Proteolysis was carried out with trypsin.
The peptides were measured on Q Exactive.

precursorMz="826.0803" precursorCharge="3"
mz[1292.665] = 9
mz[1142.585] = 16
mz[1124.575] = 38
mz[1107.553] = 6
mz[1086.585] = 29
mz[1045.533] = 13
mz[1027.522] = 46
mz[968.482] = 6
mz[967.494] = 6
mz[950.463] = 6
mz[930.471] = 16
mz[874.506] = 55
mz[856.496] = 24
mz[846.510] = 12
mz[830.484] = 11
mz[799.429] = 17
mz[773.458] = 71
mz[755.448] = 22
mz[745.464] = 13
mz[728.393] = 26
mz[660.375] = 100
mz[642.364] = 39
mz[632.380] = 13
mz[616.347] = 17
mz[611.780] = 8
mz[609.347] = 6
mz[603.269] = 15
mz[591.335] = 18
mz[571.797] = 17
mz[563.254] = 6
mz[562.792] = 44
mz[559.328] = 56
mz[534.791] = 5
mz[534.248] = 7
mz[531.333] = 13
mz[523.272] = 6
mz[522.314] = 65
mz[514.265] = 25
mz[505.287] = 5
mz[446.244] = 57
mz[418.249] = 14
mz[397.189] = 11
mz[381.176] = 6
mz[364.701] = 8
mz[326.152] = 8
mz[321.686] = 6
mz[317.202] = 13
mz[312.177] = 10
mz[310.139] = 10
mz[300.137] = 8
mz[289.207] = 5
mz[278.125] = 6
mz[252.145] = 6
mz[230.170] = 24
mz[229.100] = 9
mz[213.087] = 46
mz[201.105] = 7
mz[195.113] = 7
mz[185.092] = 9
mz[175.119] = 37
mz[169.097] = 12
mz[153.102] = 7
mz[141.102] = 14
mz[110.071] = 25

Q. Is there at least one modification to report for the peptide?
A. Modified: yes (a TMT 6/10/11-plex tag on the N-terminus and phosphorylation on S16).

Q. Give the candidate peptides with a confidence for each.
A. (tmt)-SELTLTPDPAPPMAHS(ph)PLHR
Match probability: 99%

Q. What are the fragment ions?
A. imm. H 110.071, int. PA-CO 141.102, int. PA 169.097, y(1) 175.119, int. PD-CO 185.092, int. PP 195.113, int. PM-CO 201.105, int. PD 213.087, int. PM 229.100, intact tag 230.170, a(1) 289.207, int. PMA 300.137, int. PDP 310.139, y(2) 312.177, b(1) 317.202, int. PPM 326.152, y(6)-H3PO4^2 364.701, int. PDPA 381.176, int. APPM 397.189, a(2) 418.249, b(2) 446.244, y(4)-NH3 505.287, y(9)-H3PO4^2 514.265, y(4) 522.314, a(3) 531.333, int. PPMAH 534.248, b(3) 559.328, y(10)-H3PO4^2 562.792, y(9)^2 563.254, y(5)-H3PO4 591.335, y(10)-NH3^2 603.269, y(10)^2 611.780, a(4) 632.380, b(4)-H2O 642.364, b(4) 660.375, y(6)-H3PO4 728.393, a(5) 745.464, b(5)-H2O 755.448, b(5) 773.458, y(7)-H3PO4 799.429, a(6) 846.510, b(6)-H2O 856.496, b(6) 874.506, y(8)-H3PO4 930.471, y(9)-H3PO4 1027.522, b(8) 1086.585, y(10)-H3PO4 1124.575, y(12)-H3PO4 1292.665

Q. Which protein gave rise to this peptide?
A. Sphingosine kinase 2 (SPHK2, Q9NRA0), residues 399 to 418.

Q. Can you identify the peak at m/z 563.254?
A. Assignment for m/z 563.254: y(9)^2, i.e. the last 9 residues (PMAHSPLHR), charge 2+.